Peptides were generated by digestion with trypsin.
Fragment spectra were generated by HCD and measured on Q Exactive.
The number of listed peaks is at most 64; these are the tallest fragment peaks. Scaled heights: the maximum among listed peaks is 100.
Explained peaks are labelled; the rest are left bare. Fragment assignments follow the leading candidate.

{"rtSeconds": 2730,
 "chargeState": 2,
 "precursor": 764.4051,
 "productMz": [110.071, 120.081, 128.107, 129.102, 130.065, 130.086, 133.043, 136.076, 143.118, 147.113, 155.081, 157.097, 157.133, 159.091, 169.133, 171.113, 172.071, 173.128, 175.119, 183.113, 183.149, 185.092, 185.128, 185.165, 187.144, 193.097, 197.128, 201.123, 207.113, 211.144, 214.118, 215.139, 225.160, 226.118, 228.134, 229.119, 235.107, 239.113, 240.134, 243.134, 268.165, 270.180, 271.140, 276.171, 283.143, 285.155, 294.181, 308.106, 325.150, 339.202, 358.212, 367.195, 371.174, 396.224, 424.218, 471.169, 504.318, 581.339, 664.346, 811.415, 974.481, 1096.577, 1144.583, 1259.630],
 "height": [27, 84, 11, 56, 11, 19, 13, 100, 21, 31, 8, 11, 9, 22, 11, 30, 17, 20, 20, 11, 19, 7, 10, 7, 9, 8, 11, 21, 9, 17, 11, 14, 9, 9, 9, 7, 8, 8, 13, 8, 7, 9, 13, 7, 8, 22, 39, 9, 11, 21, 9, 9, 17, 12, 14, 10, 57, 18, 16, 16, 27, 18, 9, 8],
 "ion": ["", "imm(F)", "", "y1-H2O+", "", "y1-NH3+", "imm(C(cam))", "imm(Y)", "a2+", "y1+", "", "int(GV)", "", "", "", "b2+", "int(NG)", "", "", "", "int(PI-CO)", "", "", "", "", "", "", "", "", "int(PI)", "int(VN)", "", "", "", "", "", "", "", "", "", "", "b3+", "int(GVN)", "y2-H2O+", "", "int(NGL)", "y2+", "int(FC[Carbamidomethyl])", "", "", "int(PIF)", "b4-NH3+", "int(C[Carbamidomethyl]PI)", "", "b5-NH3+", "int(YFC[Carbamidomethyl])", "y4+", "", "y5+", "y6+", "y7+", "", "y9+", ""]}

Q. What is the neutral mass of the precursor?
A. The neutral mass is 1526.796 Da, from (m/z − 1.00728) × 2.

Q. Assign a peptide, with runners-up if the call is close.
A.
1) LGVNGLYFC[Carbamidomethyl]PIFK - near certain

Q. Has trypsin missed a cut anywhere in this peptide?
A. No.

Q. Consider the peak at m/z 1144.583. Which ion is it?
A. The ion y9+ gives the peak at m/z 1144.583; it corresponds to the last 9 residues (GLYFCPIFK), charge 1+.

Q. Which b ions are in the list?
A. b2 and b3.

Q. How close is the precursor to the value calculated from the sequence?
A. Computed m/z 764.4051, giving +0.1 ppm error.